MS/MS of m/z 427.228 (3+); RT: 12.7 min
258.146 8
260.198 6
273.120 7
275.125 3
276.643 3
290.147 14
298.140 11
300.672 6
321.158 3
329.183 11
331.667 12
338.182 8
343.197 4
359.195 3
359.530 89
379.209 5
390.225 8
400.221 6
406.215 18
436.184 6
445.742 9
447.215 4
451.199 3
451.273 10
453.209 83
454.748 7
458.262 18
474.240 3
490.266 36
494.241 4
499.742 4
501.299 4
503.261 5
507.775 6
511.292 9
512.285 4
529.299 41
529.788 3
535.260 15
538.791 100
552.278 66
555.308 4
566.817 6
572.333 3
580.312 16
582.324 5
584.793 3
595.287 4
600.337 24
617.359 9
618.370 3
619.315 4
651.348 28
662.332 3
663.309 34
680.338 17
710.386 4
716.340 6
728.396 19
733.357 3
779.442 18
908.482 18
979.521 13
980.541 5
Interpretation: KETVAAQVYDR (99%)
Molecular formula: C55H90N16O19; Calculated mass: 1278.6568 Da; Backbone bonds with an ion: 8 of 10; Protein match: TIGR04552 family protein (MXAN_4858, Q1D2V7); Taxon: Myxococcus xanthus; Measured neutral mass: 1278.662 Da
Fragment annotation:
* 258.146 = b_2
* 273.120 = y_2-NH3
* 276.643 = y_4++
* 290.147 = y_2
* 300.672 = b_6++
* 331.667 = y_5-H2O++
* 343.197 = int(TVAA)
* 359.195 = b_3
* 436.184 = y_3-NH3
* 453.209 = y_3
* 458.262 = b_4
* 511.292 = b_5-H2O
* 529.299 = b_5
* 552.278 = y_4
* 582.324 = b_6-H2O
* 600.337 = b_6
* 662.332 = y_5-H2O
* 663.309 = y_5-NH3
* 680.338 = y_5
* 710.386 = b_7-H2O
* 728.396 = b_7

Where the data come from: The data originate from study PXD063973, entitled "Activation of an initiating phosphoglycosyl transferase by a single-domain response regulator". Material from Myxococcus xanthus DK 1622 was analysed. The proteins underwent trypsin digestion. The mass spectrometer used was Orbitrap Exploris 480, with HCD as the fragmentation method.